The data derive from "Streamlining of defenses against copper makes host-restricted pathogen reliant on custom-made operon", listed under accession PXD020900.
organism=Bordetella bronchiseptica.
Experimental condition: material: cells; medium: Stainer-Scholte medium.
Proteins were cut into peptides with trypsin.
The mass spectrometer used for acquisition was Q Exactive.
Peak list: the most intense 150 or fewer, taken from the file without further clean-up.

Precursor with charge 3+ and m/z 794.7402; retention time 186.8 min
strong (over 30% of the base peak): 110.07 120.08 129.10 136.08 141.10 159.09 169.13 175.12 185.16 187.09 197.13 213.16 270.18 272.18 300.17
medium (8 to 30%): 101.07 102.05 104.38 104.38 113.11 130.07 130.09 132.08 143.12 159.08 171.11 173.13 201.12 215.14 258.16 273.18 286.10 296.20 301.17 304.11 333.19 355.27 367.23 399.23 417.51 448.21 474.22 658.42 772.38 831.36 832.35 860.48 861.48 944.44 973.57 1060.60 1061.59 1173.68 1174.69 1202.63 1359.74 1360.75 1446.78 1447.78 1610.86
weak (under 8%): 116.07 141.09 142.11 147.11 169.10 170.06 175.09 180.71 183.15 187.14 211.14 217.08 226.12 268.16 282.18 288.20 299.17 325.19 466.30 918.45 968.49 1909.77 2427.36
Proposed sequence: LWVASTDYSGELSISDEILKR [confident, 98%]
Formula: C106H168N26O36
Calculated monoisotopic mass: 2381.2115 Da
Ion assignments: imm E = 102.05, imm Y = 136.08, imm W = 159.09, y1+ = 175.12, a2+ = 272.18, a2+ isotope = 273.18, internal STD-H2O = 286.10, b2+ = 300.17, b2+ isotope = 301.17, internal STD = 304.11, internal ILK = 355.27, b3+ = 399.23, y5+ = 658.42, y7+ = 860.48, y7+ isotope = 861.48, y8+ = 973.57, y9+ = 1060.60, y9+ isotope = 1061.59, y10+ = 1173.68, y12+ = 1359.74, y12+ isotope = 1360.75, y13+ = 1446.78, y13+ isotope = 1447.78
Apparently also in the isolation window: VLGIPVVAVVDTNHSPDGIDHVIPGNDDSAR (4+, m/z 795.41): b2+ = 213.16, b3+ = 270.18, y3+ = 333.19, y4+ = 448.21, y8+ = 831.36, y9+ = 944.44